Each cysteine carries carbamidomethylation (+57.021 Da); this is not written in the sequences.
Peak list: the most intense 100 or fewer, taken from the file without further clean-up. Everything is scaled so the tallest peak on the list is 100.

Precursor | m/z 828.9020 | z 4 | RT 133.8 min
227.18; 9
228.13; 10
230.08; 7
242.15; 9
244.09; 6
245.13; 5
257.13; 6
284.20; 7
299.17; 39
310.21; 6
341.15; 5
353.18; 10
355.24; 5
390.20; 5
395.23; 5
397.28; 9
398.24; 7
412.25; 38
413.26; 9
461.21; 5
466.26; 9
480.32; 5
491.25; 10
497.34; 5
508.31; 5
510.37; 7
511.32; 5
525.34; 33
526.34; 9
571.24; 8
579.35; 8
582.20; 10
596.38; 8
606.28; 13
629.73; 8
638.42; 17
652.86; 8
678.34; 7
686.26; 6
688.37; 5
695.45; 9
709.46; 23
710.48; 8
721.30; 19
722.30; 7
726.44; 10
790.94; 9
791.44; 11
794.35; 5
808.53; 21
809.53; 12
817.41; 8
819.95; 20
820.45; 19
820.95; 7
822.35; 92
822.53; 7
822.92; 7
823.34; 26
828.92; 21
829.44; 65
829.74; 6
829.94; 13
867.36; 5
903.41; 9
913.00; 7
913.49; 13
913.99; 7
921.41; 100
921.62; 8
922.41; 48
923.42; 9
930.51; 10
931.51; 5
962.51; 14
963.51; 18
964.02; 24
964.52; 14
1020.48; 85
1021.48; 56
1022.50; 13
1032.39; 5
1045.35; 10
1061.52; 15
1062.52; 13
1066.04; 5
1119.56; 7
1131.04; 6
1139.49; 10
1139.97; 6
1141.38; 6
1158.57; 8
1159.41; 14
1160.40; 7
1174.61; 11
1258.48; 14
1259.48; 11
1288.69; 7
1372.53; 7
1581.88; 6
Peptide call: GLQLILAVLNPETNEDEDDNVVVTDDTNEK
Chance of being right: 99%
Mods: none | Calculated mass: 3311.5893 Da | Matched intensity: 55% | Bond coverage: 16 of 29 | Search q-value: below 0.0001
Peak identities: {"227.18": "internal LI", "228.13": "internal LN", "230.08": "internal DN", "242.15": "internal LQ", "244.09": "internal NE", "284.20": "internal LAV", "299.17": "b3", "341.15": "internal NPE", "355.24": "internal LQL", "390.20": "y3", "395.23": "b4-NH3", "397.28": "internal ILAV", "412.25": "b4", "413.26": "b4 isotope", "461.21": "y8^2", "491.25": "y4", "497.34": "a5", "508.31": "b5-NH3", "525.34": "b5", "526.34": "b5 isotope", "571.24": "internal PETNE", "606.28": "y5", "638.42": "b6", "686.26": "internal PETNED", "709.46": "b7", "721.30": "y6", "722.30": "y6 isotope", "808.53": "b8", "809.53": "b8 isotope", "822.35": "y7", "903.41": "y8-H2O", "921.41": "y8", "921.62": "b9", "922.41": "y8 isotope", "923.42": "y8 2nd isotope", "1020.48": "y9", "1021.48": "y9 isotope", "1119.56": "y10", "1139.49": "y20^2"}

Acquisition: The sample derives from Cricetulus griseus. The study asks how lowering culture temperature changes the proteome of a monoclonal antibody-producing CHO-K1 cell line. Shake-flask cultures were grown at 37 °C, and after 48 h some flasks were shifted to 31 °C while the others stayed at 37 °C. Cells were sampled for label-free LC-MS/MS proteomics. Conditions of this sample: strain: CHO-K1 (monoclonal antibody producing); material: cells; medium: SFM-II; treatment: 37 °C (no shift). Enzymatic digestion was performed using trypsin. Spectra were recorded on Orbitrap Eclipse using HCD fragmentation.